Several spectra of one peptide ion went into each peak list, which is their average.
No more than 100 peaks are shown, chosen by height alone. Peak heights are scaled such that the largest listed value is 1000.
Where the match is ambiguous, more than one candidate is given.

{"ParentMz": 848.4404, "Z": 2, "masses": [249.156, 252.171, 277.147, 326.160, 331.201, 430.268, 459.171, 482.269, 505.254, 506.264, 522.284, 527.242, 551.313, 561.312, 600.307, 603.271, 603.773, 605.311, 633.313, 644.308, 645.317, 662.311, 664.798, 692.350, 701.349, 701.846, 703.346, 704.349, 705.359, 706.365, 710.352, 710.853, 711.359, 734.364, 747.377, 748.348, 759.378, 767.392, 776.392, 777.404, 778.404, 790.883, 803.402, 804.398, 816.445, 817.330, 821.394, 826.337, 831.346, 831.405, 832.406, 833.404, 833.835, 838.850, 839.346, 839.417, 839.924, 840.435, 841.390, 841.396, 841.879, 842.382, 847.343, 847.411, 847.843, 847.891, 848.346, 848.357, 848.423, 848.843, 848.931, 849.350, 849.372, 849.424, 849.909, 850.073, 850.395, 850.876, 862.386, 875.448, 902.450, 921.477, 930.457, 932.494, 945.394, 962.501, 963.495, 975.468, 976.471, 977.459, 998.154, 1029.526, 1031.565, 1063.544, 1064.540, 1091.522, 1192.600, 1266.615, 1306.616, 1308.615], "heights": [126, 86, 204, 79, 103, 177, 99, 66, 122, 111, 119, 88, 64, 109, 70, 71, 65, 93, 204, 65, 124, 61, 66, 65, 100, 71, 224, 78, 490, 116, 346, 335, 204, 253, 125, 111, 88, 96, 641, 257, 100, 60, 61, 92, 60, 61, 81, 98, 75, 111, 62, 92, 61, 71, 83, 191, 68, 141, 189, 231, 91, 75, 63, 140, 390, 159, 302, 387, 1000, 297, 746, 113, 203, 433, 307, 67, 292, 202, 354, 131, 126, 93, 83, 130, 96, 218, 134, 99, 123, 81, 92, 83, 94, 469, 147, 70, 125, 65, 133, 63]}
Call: YILN[+0.9840]QTSVAGSMVGVR
Confidence: 0.80
Close rivals: YILNQ[+0.9840]TSVAGSMVGVR (prob. 0.20)
Peak labels, taking the likeliest candidate:
331.201 → y3
430.268 → y4
561.312 → y5
705.359 → y7
776.392 → y8
875.448 → y9
962.501 → y10
1063.544 → y11
1306.616 → y13
710.352 → y14++
277.147 → b2
505.254 → b4
633.313 → b5
734.364 → b6
821.394 → b7
1266.615 → b12
759.378 → y8-NH3
645.317 → y13-NH3++
701.349 → y14-H2O++
803.402 → b7-H2O
804.398 → b7-NH3
902.450 → b8-H2O
249.156 → a2
605.311 → a5
706.365 → a6
839.417 → precursor-H2O++
848.423 → precursor++
701.846 → y14-H2O++ iso1
710.853 → y14++ iso1
711.359 → y14++ iso2
777.404 → y8 iso1
778.404 → y8 iso2
839.924 → precursor-H2O++ iso1
848.931 → precursor++ iso1
849.424 → precursor++ iso2
963.495 → y10 iso1
1064.540 → y11 iso1

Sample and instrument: The sample was taken from Zea mays. Fragmentation was done with CID.